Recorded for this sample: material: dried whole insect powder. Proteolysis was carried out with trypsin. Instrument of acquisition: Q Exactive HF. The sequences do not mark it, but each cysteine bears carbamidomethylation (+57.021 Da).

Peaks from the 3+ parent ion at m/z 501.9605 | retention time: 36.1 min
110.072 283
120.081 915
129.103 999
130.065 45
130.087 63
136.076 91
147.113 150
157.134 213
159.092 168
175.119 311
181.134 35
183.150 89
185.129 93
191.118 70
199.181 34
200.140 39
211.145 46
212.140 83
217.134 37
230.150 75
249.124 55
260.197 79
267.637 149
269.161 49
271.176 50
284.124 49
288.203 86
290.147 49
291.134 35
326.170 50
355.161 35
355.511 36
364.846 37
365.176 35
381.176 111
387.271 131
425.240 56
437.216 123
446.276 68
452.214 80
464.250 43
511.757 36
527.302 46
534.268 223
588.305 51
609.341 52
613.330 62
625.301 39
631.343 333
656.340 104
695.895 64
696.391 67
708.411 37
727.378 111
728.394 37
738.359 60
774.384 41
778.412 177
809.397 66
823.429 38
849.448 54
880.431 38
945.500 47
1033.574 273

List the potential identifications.
IAGTKPIDVYWLK (prob. 99%)

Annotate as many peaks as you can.
mz,ion
129.103,y1-H2O+
130.087,y1-NH3+
136.076,imm(Y)
147.113,y1+
157.134,a2+
159.092,imm(W)
185.129,b2+
260.197,y2+
446.276,y3+
609.341,y4+
695.895,y12++
696.391,y12++ isotope
708.411,y5+
823.429,y6+
1033.574,y8+
Probably mixed in: NPILEHGDLHAAGFPFDR, charge 4, m/z 502.25; its peaks: y1+ 175.119, y2+ 290.147, y3+ 437.216, y4+ 534.268, y6+ 738.359, y7+ 809.397, y8+ 880.431